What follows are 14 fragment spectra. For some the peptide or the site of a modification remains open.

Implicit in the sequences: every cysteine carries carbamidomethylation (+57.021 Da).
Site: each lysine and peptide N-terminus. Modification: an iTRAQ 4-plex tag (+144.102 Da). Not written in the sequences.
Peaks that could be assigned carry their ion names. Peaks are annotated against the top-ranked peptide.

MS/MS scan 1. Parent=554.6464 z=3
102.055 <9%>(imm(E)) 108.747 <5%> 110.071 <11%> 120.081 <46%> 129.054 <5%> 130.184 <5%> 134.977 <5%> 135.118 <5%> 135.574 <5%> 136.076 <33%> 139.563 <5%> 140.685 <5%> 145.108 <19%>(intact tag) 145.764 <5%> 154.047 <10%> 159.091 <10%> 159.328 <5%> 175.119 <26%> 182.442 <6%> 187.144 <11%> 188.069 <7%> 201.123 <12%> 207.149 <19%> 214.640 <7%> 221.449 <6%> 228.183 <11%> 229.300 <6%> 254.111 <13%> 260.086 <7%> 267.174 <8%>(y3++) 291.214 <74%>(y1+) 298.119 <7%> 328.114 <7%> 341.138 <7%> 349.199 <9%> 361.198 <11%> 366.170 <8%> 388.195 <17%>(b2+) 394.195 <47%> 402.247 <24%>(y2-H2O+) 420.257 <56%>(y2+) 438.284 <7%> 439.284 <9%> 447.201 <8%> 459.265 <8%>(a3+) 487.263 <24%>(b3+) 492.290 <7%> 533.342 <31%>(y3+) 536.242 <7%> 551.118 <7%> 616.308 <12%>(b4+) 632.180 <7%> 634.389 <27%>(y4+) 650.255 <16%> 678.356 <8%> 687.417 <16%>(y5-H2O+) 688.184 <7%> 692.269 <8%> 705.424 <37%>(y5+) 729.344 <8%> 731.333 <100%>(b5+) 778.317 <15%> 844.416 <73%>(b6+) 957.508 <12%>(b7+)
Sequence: N(+0.98)QVEDLLATLEK (confidence 90%); alternatively NQ(+0.98)VEDLLATLEK (confidence 5%)

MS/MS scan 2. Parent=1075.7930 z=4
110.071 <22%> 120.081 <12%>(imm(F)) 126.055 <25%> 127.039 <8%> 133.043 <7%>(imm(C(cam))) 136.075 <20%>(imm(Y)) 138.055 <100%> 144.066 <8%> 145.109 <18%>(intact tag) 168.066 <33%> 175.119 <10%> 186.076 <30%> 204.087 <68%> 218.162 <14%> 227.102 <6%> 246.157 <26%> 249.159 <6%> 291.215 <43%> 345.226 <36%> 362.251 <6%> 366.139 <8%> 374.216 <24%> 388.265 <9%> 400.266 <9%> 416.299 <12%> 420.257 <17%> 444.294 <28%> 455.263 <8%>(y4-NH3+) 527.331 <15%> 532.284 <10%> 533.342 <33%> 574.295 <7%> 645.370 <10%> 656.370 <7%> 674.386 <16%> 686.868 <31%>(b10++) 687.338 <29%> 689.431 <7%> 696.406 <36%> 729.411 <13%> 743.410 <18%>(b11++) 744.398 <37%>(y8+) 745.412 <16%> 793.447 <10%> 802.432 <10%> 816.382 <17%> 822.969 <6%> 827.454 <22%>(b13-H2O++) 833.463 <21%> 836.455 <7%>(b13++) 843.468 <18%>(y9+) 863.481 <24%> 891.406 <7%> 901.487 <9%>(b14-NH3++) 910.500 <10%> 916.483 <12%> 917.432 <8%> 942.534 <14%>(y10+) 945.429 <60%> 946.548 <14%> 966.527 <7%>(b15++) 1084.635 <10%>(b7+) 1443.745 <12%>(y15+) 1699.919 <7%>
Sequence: RLGKPEDCAGIVSFLCSEDASYIN(+0.98)GETVVVGGGTPSRL (confidence 60%)

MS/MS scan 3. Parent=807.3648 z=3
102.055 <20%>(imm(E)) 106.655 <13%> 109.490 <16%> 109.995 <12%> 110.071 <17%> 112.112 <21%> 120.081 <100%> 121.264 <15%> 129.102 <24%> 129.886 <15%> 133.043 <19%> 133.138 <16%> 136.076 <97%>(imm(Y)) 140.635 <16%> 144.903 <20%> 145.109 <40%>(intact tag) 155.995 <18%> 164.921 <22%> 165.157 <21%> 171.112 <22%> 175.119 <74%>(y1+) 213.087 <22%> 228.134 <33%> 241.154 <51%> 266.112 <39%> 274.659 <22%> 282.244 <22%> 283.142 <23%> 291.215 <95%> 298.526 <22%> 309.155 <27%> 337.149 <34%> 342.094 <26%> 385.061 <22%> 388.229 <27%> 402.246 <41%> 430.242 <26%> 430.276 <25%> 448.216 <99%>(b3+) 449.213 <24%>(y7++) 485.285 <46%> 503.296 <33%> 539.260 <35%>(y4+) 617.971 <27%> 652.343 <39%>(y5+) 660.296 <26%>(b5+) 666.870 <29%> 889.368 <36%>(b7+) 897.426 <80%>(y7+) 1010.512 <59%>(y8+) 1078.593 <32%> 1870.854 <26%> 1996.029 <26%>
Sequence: TSDPDNDM(+15.99)EMIINMLYNSR as its M+1 isotope (confidence 45%); alternatively TSDPDNDMEM(+15.99)IINMLYNSR as its M+1 isotope (confidence 45%)

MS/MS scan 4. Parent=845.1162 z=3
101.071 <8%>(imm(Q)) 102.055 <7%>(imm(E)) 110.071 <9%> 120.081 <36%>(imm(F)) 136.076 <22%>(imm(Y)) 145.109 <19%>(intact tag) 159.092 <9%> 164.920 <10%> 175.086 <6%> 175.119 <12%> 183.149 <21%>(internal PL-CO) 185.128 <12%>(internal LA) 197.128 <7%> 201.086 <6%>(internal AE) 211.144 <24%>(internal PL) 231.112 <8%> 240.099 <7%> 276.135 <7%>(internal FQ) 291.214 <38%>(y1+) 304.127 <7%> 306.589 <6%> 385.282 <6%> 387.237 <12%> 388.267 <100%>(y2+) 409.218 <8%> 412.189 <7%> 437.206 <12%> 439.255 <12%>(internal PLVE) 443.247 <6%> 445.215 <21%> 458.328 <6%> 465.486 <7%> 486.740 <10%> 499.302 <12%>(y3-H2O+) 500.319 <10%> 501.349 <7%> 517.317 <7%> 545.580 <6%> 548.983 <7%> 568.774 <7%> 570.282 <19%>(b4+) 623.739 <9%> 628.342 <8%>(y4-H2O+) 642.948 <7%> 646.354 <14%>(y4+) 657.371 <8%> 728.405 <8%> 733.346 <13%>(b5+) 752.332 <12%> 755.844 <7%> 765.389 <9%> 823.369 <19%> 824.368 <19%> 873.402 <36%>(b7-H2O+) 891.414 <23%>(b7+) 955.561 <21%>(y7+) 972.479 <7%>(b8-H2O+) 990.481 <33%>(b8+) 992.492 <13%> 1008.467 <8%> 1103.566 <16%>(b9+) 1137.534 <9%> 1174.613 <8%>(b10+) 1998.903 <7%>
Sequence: PPACYGTVLAEFQPLVEEPK (confidence 99%)

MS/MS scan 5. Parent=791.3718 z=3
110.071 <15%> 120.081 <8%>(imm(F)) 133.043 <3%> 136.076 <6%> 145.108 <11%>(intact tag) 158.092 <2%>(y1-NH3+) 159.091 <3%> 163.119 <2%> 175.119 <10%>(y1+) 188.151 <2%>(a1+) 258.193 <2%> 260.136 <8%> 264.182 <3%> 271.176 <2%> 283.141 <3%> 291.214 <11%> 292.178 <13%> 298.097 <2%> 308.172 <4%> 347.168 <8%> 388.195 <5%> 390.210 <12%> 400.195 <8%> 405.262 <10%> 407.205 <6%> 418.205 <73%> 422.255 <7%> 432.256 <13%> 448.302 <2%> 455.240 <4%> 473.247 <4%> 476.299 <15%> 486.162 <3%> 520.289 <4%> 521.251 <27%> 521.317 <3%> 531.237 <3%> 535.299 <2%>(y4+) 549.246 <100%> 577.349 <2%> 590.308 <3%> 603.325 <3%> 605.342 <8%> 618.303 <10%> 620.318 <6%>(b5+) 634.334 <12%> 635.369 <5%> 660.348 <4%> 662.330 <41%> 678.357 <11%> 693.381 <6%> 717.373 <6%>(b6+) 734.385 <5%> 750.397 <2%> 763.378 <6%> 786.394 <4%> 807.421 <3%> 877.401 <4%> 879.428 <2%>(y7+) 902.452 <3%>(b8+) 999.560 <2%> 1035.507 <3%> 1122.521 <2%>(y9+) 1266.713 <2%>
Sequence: AM(+15.99)LSGPGQFAENETNEVNFR as its M+1 isotope (confidence 60%); alternatively DVAGMVCSMANEPSRMSNK (confidence 5%)

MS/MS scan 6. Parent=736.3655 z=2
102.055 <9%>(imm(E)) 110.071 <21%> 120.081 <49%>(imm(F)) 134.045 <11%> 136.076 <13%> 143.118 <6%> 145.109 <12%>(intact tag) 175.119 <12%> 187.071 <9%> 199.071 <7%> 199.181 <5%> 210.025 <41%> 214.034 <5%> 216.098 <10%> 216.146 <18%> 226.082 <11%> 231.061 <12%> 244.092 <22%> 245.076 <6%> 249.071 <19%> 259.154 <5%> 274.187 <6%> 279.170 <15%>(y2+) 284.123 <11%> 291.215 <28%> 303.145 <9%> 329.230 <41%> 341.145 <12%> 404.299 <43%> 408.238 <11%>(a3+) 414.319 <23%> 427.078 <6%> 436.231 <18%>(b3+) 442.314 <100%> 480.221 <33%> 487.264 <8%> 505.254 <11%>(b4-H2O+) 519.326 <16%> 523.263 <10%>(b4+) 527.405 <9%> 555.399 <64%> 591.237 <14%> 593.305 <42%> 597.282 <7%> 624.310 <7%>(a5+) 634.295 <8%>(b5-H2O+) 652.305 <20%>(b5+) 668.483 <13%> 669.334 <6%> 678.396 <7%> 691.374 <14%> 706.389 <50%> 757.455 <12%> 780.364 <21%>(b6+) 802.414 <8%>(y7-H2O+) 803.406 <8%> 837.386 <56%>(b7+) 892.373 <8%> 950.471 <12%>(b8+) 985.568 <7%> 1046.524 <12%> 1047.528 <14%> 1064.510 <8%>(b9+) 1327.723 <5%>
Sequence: GSFSEQGINEFL (confidence 99%)

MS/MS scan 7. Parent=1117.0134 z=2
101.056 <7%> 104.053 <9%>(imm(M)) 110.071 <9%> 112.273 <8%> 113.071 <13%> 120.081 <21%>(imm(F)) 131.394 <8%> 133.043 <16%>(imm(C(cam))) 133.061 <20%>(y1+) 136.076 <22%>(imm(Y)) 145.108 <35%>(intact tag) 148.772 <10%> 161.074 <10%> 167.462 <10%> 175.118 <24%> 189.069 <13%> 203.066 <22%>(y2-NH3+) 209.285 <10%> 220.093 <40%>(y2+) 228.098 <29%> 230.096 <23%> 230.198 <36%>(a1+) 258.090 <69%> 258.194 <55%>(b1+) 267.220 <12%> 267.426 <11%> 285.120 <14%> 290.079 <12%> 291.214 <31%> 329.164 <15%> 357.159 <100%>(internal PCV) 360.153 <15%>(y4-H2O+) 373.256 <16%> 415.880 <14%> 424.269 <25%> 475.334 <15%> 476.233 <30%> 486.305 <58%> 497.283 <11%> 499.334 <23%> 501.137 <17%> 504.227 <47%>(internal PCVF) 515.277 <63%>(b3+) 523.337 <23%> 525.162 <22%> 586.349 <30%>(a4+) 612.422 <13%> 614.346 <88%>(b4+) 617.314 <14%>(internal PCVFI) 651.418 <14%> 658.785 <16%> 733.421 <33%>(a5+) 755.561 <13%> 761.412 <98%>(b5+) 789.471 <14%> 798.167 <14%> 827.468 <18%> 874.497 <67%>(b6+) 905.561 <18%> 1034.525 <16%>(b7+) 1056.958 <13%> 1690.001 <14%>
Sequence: LPCVFICENNLYGMGTSN (confidence 90%)

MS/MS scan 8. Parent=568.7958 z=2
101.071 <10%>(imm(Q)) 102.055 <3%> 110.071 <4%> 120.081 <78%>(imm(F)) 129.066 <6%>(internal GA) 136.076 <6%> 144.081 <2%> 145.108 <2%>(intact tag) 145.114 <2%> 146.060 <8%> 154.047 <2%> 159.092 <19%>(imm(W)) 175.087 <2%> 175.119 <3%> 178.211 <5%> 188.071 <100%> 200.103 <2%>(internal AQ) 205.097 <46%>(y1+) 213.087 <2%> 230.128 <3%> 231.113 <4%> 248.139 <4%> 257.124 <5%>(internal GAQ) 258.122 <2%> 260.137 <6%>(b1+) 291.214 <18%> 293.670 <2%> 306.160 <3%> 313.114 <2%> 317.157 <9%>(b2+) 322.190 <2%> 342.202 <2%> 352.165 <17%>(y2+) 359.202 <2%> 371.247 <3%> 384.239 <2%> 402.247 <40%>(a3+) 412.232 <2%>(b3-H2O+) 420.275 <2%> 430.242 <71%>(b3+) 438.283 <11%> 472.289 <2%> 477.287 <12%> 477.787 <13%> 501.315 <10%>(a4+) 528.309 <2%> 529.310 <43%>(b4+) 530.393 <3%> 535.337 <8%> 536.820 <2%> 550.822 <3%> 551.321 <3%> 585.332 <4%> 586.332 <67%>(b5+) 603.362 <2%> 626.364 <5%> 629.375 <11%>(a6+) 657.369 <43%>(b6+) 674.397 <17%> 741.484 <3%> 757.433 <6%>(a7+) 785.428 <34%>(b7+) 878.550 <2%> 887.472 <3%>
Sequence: DGLVGAQFW (confidence 99%)

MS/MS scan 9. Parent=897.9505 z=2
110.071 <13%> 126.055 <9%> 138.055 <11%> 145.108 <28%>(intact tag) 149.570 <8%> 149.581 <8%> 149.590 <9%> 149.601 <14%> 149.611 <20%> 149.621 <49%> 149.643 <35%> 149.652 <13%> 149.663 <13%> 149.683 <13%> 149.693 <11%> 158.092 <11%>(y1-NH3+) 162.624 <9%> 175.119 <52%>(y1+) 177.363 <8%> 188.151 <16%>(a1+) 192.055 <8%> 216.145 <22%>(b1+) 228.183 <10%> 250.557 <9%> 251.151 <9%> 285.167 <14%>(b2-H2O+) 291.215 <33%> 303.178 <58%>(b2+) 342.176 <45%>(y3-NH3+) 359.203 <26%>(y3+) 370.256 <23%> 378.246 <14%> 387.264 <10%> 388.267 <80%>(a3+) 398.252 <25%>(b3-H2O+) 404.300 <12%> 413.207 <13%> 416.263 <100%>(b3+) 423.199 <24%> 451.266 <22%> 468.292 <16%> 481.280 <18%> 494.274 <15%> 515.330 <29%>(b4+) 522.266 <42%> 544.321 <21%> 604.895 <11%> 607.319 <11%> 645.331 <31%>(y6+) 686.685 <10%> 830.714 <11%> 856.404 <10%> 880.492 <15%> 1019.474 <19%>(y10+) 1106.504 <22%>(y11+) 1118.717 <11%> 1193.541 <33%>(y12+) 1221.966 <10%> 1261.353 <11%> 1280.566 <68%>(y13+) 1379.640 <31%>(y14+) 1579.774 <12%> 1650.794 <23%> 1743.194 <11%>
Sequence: ASLVSSSSSAEGTQPSR (confidence 99%)

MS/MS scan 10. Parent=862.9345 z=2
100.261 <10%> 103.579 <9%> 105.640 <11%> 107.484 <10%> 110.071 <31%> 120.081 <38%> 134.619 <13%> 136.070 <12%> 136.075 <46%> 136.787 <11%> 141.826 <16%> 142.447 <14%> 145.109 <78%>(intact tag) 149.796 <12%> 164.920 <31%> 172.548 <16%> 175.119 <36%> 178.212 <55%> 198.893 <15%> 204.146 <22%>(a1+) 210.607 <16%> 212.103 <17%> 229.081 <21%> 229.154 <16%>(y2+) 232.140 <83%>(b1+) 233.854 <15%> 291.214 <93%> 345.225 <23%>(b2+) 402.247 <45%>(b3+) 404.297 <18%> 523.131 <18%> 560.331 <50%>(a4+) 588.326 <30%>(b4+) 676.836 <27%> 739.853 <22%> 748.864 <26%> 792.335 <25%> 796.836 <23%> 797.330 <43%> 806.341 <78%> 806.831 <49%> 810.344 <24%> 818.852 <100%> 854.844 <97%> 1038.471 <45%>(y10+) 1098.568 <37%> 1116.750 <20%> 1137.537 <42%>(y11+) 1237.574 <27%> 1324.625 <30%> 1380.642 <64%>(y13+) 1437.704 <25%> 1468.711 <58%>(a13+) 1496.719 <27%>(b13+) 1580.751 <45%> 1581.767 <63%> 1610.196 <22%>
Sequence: SIGWVTTQSPESGIP + a sodium ion in place of a proton (+21.982 Da) (site open) (confidence 40%)

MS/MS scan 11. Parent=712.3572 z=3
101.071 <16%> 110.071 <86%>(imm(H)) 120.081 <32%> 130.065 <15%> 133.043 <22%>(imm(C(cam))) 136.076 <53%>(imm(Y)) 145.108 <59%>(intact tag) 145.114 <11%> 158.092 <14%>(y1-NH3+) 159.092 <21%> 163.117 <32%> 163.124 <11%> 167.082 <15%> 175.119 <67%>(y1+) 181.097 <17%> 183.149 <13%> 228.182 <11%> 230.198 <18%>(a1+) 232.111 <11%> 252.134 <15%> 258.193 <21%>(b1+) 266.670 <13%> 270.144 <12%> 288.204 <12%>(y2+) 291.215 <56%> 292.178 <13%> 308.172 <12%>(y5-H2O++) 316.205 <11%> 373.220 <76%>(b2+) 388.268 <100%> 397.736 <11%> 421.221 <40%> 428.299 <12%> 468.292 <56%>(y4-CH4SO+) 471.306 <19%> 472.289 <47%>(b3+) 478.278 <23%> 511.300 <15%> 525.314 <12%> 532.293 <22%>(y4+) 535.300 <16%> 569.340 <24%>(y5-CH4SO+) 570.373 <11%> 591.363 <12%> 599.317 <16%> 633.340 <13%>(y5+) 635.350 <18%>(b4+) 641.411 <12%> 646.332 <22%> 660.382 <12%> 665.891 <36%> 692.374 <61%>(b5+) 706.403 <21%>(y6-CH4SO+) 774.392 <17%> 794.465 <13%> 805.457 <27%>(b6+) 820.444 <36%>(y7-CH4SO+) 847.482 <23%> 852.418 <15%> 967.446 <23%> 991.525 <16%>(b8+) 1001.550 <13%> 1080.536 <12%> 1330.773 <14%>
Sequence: LDVYGLADCVNHTPM(+15.99)LR as its M+1 isotope (confidence 75%); alternatively LDVYGLADCVNHTP(+15.99)MLR as its M+1 isotope (confidence 25%)

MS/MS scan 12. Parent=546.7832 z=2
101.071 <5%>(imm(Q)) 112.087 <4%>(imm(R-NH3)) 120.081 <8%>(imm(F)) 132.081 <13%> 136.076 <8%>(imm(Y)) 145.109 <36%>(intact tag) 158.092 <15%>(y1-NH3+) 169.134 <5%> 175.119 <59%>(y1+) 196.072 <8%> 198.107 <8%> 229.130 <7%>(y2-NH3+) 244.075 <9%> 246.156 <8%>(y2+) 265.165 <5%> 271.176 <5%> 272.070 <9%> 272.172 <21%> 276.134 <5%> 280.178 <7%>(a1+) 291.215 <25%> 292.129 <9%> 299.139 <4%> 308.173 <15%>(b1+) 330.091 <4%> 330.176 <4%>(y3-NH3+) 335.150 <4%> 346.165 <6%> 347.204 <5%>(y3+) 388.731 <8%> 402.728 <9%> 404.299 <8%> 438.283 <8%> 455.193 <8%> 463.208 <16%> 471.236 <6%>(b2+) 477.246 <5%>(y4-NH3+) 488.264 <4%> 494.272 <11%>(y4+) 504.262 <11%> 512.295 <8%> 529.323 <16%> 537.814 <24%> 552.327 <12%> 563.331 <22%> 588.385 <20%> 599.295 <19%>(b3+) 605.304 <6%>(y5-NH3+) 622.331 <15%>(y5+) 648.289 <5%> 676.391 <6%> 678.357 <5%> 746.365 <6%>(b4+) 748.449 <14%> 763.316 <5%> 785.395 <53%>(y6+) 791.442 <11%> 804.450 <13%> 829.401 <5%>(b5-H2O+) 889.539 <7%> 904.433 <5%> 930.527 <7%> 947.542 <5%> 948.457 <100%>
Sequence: YYQFTAR (confidence 99%)

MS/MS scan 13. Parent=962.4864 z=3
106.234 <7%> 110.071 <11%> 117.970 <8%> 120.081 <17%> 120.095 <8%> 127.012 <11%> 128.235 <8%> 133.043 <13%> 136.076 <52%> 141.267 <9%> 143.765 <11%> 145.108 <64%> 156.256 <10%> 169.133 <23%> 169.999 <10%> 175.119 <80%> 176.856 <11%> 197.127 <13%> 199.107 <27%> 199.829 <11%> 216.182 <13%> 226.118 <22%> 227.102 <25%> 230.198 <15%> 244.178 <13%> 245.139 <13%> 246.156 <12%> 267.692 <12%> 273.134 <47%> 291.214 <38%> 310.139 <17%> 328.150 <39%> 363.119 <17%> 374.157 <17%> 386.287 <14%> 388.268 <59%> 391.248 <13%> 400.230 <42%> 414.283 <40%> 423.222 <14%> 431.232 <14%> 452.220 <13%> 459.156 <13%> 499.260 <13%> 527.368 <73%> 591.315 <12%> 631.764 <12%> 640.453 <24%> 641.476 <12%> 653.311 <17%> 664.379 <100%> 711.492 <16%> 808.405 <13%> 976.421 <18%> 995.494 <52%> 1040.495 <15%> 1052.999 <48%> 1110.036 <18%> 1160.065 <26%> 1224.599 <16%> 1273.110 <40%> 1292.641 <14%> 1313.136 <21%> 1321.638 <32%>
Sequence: none found

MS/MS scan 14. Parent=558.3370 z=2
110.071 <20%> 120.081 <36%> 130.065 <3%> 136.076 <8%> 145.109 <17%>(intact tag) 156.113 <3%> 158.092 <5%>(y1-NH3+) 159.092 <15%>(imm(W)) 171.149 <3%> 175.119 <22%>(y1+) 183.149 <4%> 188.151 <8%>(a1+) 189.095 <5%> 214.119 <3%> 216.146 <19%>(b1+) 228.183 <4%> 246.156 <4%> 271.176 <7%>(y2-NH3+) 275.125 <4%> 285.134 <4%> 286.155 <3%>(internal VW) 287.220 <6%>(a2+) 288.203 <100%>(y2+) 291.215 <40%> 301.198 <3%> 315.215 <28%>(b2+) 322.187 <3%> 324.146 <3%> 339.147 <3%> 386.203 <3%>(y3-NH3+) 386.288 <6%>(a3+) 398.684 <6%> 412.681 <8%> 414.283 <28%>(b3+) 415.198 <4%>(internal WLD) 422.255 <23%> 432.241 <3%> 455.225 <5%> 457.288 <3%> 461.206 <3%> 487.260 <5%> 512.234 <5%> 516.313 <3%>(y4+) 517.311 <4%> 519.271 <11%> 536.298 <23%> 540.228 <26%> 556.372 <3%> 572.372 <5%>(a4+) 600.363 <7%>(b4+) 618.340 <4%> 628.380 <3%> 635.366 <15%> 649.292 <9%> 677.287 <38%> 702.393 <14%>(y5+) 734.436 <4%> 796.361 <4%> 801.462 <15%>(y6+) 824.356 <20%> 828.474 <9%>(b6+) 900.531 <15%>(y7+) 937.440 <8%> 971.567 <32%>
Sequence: AVVWLDLR (confidence 99%)

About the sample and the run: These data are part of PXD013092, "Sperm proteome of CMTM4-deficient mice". The biological material was derived from Mus musculus. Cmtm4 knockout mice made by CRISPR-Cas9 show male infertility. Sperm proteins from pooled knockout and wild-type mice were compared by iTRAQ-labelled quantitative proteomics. Experimental condition: material: sperm; itraq mix: Cmtm4 knockout and wild type. Peptides were generated by digestion with trypsin. Instrument of acquisition: Q Exactive.